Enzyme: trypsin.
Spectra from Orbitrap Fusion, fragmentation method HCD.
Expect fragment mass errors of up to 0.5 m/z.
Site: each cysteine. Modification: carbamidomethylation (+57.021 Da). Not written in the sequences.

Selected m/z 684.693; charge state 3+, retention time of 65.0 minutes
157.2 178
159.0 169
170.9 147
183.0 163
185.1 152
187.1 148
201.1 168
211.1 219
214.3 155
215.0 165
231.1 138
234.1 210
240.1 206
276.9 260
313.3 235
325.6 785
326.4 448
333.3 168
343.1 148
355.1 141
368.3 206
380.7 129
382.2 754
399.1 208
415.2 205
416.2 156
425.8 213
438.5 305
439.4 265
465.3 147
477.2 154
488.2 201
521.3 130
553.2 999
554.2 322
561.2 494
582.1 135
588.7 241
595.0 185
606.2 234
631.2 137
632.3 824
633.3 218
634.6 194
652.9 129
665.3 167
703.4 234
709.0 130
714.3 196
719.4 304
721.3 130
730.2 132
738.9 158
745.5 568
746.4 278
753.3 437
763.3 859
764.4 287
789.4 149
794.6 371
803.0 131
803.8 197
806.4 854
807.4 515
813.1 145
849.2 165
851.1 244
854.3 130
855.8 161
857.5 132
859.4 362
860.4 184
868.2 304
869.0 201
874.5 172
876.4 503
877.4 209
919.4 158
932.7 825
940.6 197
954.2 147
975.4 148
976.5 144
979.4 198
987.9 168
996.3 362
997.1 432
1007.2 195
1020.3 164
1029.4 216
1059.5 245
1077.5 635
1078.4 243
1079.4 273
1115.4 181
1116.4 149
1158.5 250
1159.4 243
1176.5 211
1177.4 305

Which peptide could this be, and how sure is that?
{"HETGQPLLVGTISIENSEK": "99%"}

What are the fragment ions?
ion	m/z
b6++	325.6
b7++	382.2
y4+	477.2
b9++	488.2
b5+	553.2
b5+ isotope	554.2
y11++	588.7
y5+	606.2
y6+	719.4
b7+	763.3
b7+ isotope	764.4
y7-NH3+	789.4
y7+	806.4
y7+ isotope	807.4
b8-NH3+	859.4
b8-NH3+ isotope	860.4
b8+	876.4
b8+ isotope	877.4
y8+	919.4
y10+	1077.5
y10+ isotope	1078.4
y11+	1176.5